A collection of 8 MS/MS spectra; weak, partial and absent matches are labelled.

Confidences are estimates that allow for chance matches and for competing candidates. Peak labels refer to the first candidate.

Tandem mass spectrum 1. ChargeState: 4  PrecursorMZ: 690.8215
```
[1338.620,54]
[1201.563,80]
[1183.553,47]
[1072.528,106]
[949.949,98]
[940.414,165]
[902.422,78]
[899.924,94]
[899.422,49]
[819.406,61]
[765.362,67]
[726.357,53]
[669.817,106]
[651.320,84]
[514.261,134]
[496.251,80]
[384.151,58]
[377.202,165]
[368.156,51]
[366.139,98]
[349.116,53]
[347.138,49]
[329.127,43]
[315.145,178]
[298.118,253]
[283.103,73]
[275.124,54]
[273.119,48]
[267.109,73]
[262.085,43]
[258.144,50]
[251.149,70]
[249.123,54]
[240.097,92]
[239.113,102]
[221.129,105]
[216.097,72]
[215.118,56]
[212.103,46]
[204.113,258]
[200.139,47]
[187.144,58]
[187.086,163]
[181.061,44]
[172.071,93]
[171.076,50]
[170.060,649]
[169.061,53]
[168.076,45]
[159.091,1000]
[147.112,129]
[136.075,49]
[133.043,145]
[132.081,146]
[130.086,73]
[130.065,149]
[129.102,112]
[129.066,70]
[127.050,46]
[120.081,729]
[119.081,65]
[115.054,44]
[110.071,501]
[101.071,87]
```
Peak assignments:
| m/z | ion |
|---|---|
| 147.112 | y1 |
| 377.202 | y3 |
| 514.261 | y4 |
| 651.320 | y5 |
| 765.362 | y6 |
| 902.422 | y7 |
| 1072.528 | y9 |
| 1201.563 | y10 |
| 1338.620 | y11 |
| 669.817 | y11++ |
| 726.357 | y12++ |
| 819.406 | y14++ |
| 899.422 | y15++ |
| 949.949 | y16++ |
| 315.145 | b2 |
| 129.102 | y1-H2O |
| 130.086 | y1-NH3 |
| 258.144 | y2-H2O |
| 496.251 | y4-H2O |
| 249.123 | y4-NH3++ |
| 1183.553 | y10-H2O |
| 298.118 | b2-NH3 |
| 172.071 | int. GN |
| 216.097 | int. NT |
| 239.113 | int. HT |
| 251.149 | int. LH |
| 262.085 | int. TC[+57.0215] |
| 267.109 | int. HE |
| 273.119 | int. GNT |
| 275.124 | int. HH |
| 329.127 | int. C[+57.0215]SV-H2O |
| 347.138 | int. C[+57.0215]SV |
| 349.116 | int. TC[+57.0215]S |
| 368.156 | int. HTE |
| 101.071 | Imm-Q |
| 110.071 | Imm-H |
| 120.081 | Imm-F |
| 133.043 | Imm-C(cam) |
| 159.091 | Imm-W |
| 899.924 | y15++ iso1 |
Best candidate: WQQGNTFTC[+57.0215]SVLHEGLHNHHTEK
P(correct): 0.99
Elemental formula: C119H174N38O37S | Calculated mass: 2759.2623 Da | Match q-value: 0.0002 | Neutral mass: 2759.257 Da | Order not fixed by the main ion series: W1-Q2, Q3-F7, S10-V11, G15-L16, T21-E22

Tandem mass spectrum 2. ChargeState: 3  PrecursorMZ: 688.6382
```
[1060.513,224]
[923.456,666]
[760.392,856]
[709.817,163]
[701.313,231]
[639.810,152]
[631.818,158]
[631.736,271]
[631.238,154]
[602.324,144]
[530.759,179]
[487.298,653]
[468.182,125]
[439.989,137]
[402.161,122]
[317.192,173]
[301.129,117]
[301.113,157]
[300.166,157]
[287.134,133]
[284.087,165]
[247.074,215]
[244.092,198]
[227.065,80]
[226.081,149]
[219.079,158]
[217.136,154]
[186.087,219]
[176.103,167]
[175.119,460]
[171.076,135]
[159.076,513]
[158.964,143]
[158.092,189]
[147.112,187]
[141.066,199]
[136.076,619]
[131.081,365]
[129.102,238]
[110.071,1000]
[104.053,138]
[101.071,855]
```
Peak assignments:
| m/z | ion |
|---|---|
| 175.119 | y1 |
| 317.192 | y3 |
| 487.298 | y5 |
| 602.324 | y6 |
| 760.392 | y8 |
| 923.456 | y9 |
| 1060.513 | y10 |
| 530.759 | y10++ |
| 709.817 | y13++ |
| 159.076 | b2 |
| 287.134 | b3 |
| 402.161 | b4 |
| 158.092 | y1-NH3 |
| 300.166 | y3-NH3 |
| 141.066 | b2-H2O |
| 131.081 | a2 |
| 186.087 | int. GQ |
| 219.079 | int. DM-CO |
| 244.092 | int. QD |
| 247.074 | int. DM |
| 301.113 | int. GQD |
| 301.129 | int. HY |
| 101.071 | Imm-Q |
| 104.053 | Imm-M |
| 110.071 | Imm-H |
| 136.076 | Imm-Y |
Best candidate: TGQDMIENDHYASDAVAAR
P(correct): 0.99
Elemental formula: C84H130N26O33S | Calculated mass: 2062.9014 Da | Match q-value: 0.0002 | Organism: Rattus norvegicus | Neutral mass: 2062.893 Da | Order not fixed by the main ion series: T1-G2, M5-I6, E7-D9, A12-S13, A15-V16

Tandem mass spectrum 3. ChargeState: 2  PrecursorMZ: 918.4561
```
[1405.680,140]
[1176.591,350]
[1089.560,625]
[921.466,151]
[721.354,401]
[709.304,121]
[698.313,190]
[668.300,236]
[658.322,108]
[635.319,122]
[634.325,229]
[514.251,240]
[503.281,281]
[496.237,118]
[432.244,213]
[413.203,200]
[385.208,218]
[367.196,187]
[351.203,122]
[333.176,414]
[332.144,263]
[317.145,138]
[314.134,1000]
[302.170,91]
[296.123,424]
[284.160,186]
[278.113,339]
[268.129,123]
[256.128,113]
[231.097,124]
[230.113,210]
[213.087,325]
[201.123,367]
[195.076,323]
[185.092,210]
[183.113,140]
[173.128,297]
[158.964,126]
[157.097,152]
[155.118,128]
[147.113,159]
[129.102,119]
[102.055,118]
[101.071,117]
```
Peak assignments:
| m/z | ion |
|---|---|
| 147.113 | y1 |
| 333.176 | y3 |
| 432.244 | y4 |
| 503.281 | y5 |
| 634.325 | y6 |
| 721.354 | y7 |
| 921.466 | y9 |
| 1089.560 | y11 |
| 1176.591 | y12 |
| 231.097 | b2 |
| 332.144 | b3 |
| 129.102 | y1-H2O |
| 213.087 | b2-H2O |
| 314.134 | b3-H2O |
| 413.203 | b4-H2O |
| 514.251 | b5-H2O |
| 102.055 | a1 |
| 157.097 | int. VG |
| 173.128 | int. TV-CO |
| 183.113 | int. TV-H2O |
| 185.092 | int. SP |
| 201.123 | int. TV |
| 230.113 | int. TQ |
| 256.128 | int. SPA |
| 284.160 | int. TTV-H2O |
| 302.170 | int. TTV |
| 317.145 | int. TQS |
| 101.071 | Imm-Q |
Best candidate: ETTVTQSPASLSMAVGEK
P(correct): 0.99
Elemental formula: C76H130N20O30S | Calculated mass: 1834.8982 Da | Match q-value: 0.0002 | Organism: Rattus norvegicus | Neutral mass: 1834.898 Da | Order not fixed by the main ion series: E1-T2, V4-Q6, P8-A9, S10-L11, G16-E17

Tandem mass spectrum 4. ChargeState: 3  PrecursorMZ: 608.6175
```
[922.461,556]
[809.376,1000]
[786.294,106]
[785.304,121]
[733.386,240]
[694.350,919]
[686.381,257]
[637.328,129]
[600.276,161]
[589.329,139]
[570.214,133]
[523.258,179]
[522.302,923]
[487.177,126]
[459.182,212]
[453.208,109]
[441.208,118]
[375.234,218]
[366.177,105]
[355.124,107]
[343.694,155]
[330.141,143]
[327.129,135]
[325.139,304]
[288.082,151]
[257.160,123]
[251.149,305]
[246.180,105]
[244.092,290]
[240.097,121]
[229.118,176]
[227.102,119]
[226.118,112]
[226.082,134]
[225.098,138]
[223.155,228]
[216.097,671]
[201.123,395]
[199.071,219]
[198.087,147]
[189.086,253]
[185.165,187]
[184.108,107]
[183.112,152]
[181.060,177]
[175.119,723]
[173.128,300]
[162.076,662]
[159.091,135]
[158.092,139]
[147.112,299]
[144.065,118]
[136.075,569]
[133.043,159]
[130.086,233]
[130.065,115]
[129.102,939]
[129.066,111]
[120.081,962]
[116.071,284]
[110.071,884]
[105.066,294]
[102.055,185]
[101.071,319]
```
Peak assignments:
| m/z | ion |
|---|---|
| 175.119 | y1 |
| 375.234 | y3 |
| 522.302 | y4 |
| 637.328 | y5 |
| 694.350 | y6 |
| 809.376 | y7 |
| 922.461 | y8 |
| 216.097 | b2 |
| 330.141 | b3 |
| 459.182 | b4 |
| 158.092 | y1-NH3 |
| 257.160 | y2-NH3 |
| 198.087 | b2-H2O |
| 199.071 | b2-NH3 |
| 570.214 | b5-NH3 |
| 785.304 | b7-H2O |
| 786.294 | b7-NH3 |
| 173.128 | int. TV-CO |
| 183.112 | int. TV-H2O |
| 201.123 | int. TV |
| 226.082 | int. NE-H2O |
| 229.118 | int. LD |
| 244.092 | int. NE |
| 288.082 | int. DGD |
| 487.177 | int. NEQD |
| 101.071 | Imm-Q |
| 102.055 | Imm-E |
| 120.081 | Imm-F |
Best candidate: SQNEQDTVLDGDFTVR
P(correct): 0.99
Elemental formula: C75H118N22O31 | Calculated mass: 1822.8333 Da | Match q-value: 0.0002 | Organism: Rattus norvegicus | Neutral mass: 1822.831 Da | Order not fixed by the main ion series: S1-Q2, Q5-V8, T14-V15

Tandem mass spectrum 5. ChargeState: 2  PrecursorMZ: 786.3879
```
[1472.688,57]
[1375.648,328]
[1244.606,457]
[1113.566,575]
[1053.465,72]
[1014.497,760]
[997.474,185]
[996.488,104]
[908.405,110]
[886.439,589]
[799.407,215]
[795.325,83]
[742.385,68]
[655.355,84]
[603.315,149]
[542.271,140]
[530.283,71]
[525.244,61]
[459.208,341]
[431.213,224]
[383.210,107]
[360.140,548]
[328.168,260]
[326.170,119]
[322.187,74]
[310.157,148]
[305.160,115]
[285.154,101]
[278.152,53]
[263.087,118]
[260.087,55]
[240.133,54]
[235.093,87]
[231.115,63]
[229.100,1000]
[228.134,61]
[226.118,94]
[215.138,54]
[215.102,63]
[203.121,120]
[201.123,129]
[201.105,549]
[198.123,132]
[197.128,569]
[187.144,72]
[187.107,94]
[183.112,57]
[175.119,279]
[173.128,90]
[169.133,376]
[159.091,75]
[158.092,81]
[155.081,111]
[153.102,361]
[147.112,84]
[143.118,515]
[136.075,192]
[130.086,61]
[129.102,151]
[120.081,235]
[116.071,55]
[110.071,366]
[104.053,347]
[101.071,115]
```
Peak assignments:
| m/z | ion |
|---|---|
| 175.119 | y1 |
| 322.187 | y2 |
| 542.271 | y4 |
| 655.355 | y5 |
| 742.385 | y6 |
| 799.407 | y7 |
| 886.439 | y8 |
| 1014.497 | y9 |
| 1113.566 | y10 |
| 1244.606 | y11 |
| 1375.648 | y12 |
| 1472.688 | y13 |
| 197.128 | b2 |
| 328.168 | b3 |
| 459.208 | b4 |
| 158.092 | y1-NH3 |
| 305.160 | y2-NH3 |
| 525.244 | y4-NH3 |
| 996.488 | y9-H2O |
| 997.474 | y9-NH3 |
| 310.157 | b3-H2O |
| 169.133 | a2 |
| 431.213 | a4 |
| 173.128 | int. SI-CO |
| 183.112 | int. SI-H2O |
| 201.105 | int. PM-CO |
| 201.123 | int. SI |
| 203.121 | int. MV-CO |
| 228.134 | int. VQ |
| 229.100 | int. PM |
| 231.115 | int. MV |
| 235.093 | int. MM-CO |
| 263.087 | int. MM |
| 360.140 | int. PMM |
| 101.071 | Imm-Q |
| 104.053 | Imm-M |
| 120.081 | Imm-F |
| 136.075 | Imm-Y |
Best candidate: VPMMVQSGSIGYFR
P(correct): 0.99
Elemental formula: C70H110N18O19S2 | Calculated mass: 1570.7636 Da | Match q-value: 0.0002 | Organism: Rattus norvegicus | Neutral mass: 1570.761 Da | Order not fixed by the main ion series: G11-Y12

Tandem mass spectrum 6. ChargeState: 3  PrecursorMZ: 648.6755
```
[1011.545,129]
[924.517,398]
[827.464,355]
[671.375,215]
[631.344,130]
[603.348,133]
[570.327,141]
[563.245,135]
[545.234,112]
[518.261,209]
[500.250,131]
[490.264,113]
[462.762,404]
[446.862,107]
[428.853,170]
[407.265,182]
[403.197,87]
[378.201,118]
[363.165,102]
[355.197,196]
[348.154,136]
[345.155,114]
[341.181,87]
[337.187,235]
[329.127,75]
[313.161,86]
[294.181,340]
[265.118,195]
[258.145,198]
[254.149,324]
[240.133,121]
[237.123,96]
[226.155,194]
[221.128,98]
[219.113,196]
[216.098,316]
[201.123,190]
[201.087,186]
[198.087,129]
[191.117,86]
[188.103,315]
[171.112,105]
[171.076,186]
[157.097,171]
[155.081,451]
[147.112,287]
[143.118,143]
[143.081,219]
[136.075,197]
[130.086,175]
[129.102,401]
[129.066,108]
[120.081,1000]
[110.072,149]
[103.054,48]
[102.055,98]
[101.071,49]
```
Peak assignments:
| m/z | ion |
|---|---|
| 147.112 | y1 |
| 294.181 | y2 |
| 407.265 | y3 |
| 570.327 | y4 |
| 671.375 | y5 |
| 827.464 | y7 |
| 924.517 | y8 |
| 462.762 | y8++ |
| 1011.545 | y9 |
| 216.098 | b2 |
| 363.165 | b3 |
| 563.245 | b5 |
| 129.102 | y1-H2O |
| 130.086 | y1-NH3 |
| 198.087 | b2-H2O |
| 345.155 | b3-H2O |
| 545.234 | b5-H2O |
| 188.103 | a2 |
| 143.118 | int. GL-CO |
| 155.081 | int. PG |
| 157.097 | int. GV |
| 171.112 | int. GL |
| 191.117 | int. FA-CO |
| 201.087 | int. AE |
| 201.123 | int. VT |
| 219.113 | int. FA |
| 237.123 | int. TY-CO |
| 240.133 | int. VTG-H2O |
| 254.149 | int. PGV |
| 258.145 | int. VTG |
| 265.118 | int. TY |
| 341.181 | int. SPGV |
| 348.154 | int. FAE |
| 355.197 | int. GLSP |
| 378.201 | int. TYL |
| 518.261 | int. PGVTY |
| 631.344 | int. PGVTYL |
| 102.055 | Imm-E |
| 120.081 | Imm-F |
| 136.075 | Imm-Y |
Best candidate: NTFAEVTGLSPGVTYLFK
P(correct): 0.99
Elemental formula: C91H138N20O27 | Calculated mass: 1943.0040 Da | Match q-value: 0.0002 | Organism: Rattus norvegicus | Neutral mass: 1943.005 Da | Order not fixed by the main ion series: N1-T2, A4-E5, V6-L9, G12-V13

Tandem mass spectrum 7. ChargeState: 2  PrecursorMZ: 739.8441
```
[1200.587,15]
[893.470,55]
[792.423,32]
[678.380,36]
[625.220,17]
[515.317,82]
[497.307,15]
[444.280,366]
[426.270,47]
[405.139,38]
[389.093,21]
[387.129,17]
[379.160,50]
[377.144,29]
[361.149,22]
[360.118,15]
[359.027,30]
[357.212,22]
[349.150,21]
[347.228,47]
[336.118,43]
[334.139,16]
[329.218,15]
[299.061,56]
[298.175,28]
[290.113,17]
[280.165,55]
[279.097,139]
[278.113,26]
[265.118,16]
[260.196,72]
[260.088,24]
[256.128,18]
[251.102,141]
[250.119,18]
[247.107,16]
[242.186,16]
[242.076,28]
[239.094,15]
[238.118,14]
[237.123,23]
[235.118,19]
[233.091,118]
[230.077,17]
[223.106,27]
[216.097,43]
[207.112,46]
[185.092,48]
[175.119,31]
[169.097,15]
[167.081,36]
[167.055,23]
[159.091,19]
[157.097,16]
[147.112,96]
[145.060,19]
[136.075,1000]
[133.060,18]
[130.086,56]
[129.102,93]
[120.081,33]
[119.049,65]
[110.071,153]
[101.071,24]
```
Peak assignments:
| m/z | ion |
|---|---|
| 147.112 | y1 |
| 260.196 | y2 |
| 347.228 | y3 |
| 444.280 | y4 |
| 515.317 | y5 |
| 678.380 | y6 |
| 792.423 | y7 |
| 893.470 | y8 |
| 1200.587 | y11 |
| 279.097 | b2 |
| 336.118 | b3 |
| 129.102 | y1-H2O |
| 130.086 | y1-NH3 |
| 242.186 | y2-H2O |
| 329.218 | y3-H2O |
| 426.270 | y4-H2O |
| 497.307 | y5-H2O |
| 405.139 | b4-H2O |
| 251.102 | a2 |
| 145.060 | int. GS |
| 157.097 | int. PS-CO |
| 167.081 | int. PS-H2O |
| 169.097 | int. AP |
| 185.092 | int. PS |
| 216.097 | int. TN |
| 237.123 | int. YT-CO |
| 238.118 | int. APS-H2O |
| 242.076 | int. DGS-H2O |
| 247.107 | int. YT-H2O |
| 250.119 | int. NY-CO |
| 256.128 | int. APS |
| 260.088 | int. DGS |
| 265.118 | int. YT |
| 278.113 | int. NY |
| 280.165 | int. PSL-H2O |
| 298.175 | int. PSL |
| 349.150 | int. NYA |
| 361.149 | int. YTN-H2O |
| 379.160 | int. YTN |
| 136.075 | Imm-Y |
Best candidate: YDGSYTNYAPSLK
P(correct): 0.99
Elemental formula: C67H95N15O23 | Calculated mass: 1477.6725 Da | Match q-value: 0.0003 | Neutral mass: 1477.674 Da | Order not fixed by the main ion series: Y1-D2, S4-Y5

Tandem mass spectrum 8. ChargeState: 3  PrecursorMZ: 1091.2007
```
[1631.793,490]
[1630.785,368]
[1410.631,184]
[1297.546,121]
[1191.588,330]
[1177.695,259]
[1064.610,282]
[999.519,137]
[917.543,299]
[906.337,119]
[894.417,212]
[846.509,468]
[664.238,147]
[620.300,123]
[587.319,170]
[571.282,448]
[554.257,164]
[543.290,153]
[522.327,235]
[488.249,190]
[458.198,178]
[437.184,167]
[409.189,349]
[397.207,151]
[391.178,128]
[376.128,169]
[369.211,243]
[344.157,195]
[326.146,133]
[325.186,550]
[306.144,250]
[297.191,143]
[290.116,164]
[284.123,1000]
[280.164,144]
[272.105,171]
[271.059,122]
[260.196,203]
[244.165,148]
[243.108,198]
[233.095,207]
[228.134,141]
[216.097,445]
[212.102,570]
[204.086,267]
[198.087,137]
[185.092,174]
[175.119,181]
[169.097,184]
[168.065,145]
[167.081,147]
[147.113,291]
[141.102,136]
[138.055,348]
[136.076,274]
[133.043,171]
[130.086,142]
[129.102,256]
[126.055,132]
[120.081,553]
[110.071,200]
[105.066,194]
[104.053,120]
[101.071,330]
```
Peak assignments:
| m/z | ion |
|---|---|
| 147.113 | y1 |
| 260.196 | y2 |
| 522.327 | y4 |
| 846.509 | y7 |
| 917.543 | y8 |
| 1064.610 | y9 |
| 1177.695 | y10 |
| 216.097 | b2 |
| 344.157 | b3 |
| 458.198 | b4 |
| 571.282 | b5 |
| 129.102 | y1-H2O |
| 130.086 | y1-NH3 |
| 198.087 | b2-H2O |
| 326.146 | b3-H2O |
| 554.257 | b5-NH3 |
| 543.290 | a5 |
| 325.186 | int. PNI |
| 488.249 | int. PNIY |
| 587.319 | int. PNIYV |
| 664.238 | int. PYGC[+57.0215]GE |
| 101.071 | Imm-Q |
| 104.053 | Imm-M |
| 120.081 | Imm-F |
| 133.043 | Imm-C(cam) |
| 136.076 | Imm-Y |
Best candidate: NTQNLIQM[+15.9949]PYGC[+57.0215]GEQNMVLFAPNIYVLK
P(correct): 0.45
Not ruled out: NTQNLIQMPYGC[+57.0215]GEQNM[+15.9949]VLFAPNIYVLK, 0.45
Neutral mass: 3270.580 Da

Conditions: The specimen is from Rattus norvegicus. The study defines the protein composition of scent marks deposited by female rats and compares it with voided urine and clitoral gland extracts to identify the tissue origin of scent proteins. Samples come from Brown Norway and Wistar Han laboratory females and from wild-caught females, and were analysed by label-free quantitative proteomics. Scent marks, urine or clitoral gland extracts diluted in 25 mM ammonium bicarbonate, in-solution trypsin digestion; nanoLC C18 (50 cm) 3-40% acetonitrile gradient, Q Exactive or Q Exactive HF, DDA top-10 HCD, label-free quantification. Digest: trypsin.